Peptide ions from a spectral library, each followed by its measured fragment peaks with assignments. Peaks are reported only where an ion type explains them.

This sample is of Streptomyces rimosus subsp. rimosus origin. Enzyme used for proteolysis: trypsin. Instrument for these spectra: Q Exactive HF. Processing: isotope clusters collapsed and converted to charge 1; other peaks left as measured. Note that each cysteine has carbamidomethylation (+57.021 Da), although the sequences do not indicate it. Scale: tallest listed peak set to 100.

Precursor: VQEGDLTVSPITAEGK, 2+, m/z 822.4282
mz: 129.103; intensity: 7; id: y1-H2O
mz: 200.140; intensity: 7; id: a2
mz: 204.135; intensity: 18; id: y2
mz: 211.108; intensity: 32; id: b2-NH3
mz: 228.135; intensity: 77; id: b2
mz: 258.109; intensity: 16; id: internal QE
mz: 302.099; intensity: 8; id: internal EGD
mz: 312.192; intensity: 4; id: internal PIT
mz: 315.130; intensity: 7; id: internal QEG
mz: 315.167; intensity: 9; id: y3-H2O
mz: 333.177; intensity: 10; id: y3
mz: 340.149; intensity: 5; id: b3-NH3
mz: 357.178; intensity: 14; id: b3
mz: 387.191; intensity: 6; id: y4-NH3
mz: 397.173; intensity: 4; id: b4-NH3
mz: 404.215; intensity: 20; id: y4
mz: 430.160; intensity: 8; id: internal QEGD
mz: 505.264; intensity: 37; id: y5
mz: 512.274; intensity: 9; id: internal PITAE
mz: 529.226; intensity: 8; id: b5
mz: 614.314; intensity: 7; id: a6
mz: 642.313; intensity: 4; id: b6
mz: 715.401; intensity: 80; id: y7
mz: 725.349; intensity: 7; id: b7-H2O
mz: 784.429; intensity: 6; id: y8-H2O
mz: 802.433; intensity: 100; id: y8
mz: 901.501; intensity: 51; id: y9
mz: 1002.550; intensity: 67; id: y10
mz: 1115.637; intensity: 30; id: y11
mz: 1230.657; intensity: 11; id: y12
mz: 1287.684; intensity: 39; id: y13
mz: 1398.716; intensity: 16; id: y14-H2O
mz: 1416.724; intensity: 60; id: y14
mz: 1526.771; intensity: 11; id: y15-H2O
Confidence: 0.99

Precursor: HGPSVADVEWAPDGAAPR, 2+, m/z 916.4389
mz: 167.093; intensity: 3; id: a2
mz: 175.119; intensity: 2; id: y1
mz: 195.088; intensity: 15; id: b2
mz: 242.114; intensity: 2; id: internal GPS
mz: 255.146; intensity: 2; id: y2-NH3
mz: 272.173; intensity: 3; id: y2
mz: 274.131; intensity: 1; id: b3-H2O
mz: 343.209; intensity: 1; id: y3
mz: 361.164; intensity: 2; id: b4-H2O
mz: 379.173; intensity: 2; id: b4
mz: 450.248; intensity: 3; id: a5
mz: 460.230; intensity: 4; id: b5-H2O
mz: 470.225; intensity: 2; id: internal PSVAD
mz: 471.269; intensity: 22; id: y5
mz: 478.241; intensity: 5; id: b5
mz: 531.270; intensity: 1; id: b6-H2O
mz: 549.278; intensity: 4; id: b6
mz: 646.290; intensity: 1; id: b7-H2O
mz: 664.306; intensity: 8; id: b7
mz: 683.348; intensity: 13; id: y7
mz: 735.378; intensity: 1; id: a8
mz: 754.384; intensity: 9; id: y8
mz: 763.375; intensity: 3; id: b8
mz: 892.415; intensity: 4; id: b9
mz: 940.462; intensity: 12; id: y9
mz: 1051.489; intensity: 1; id: y10-H2O
mz: 1069.506; intensity: 12; id: y10
mz: 1078.498; intensity: 2; id: b10
mz: 1149.536; intensity: 5; id: b11
mz: 1168.575; intensity: 13; id: y11
mz: 1283.604; intensity: 11; id: y12
mz: 1354.640; intensity: 19; id: y13
mz: 1361.615; intensity: 5; id: b13
mz: 1453.708; intensity: 3; id: y14
mz: 1540.743; intensity: 2; id: y15
mz: 1637.790; intensity: 19; id: y16
mz: 1694.814; intensity: 12; id: y17
mz: 1831.875; intensity: 100; id: parent
Confidence: 0.99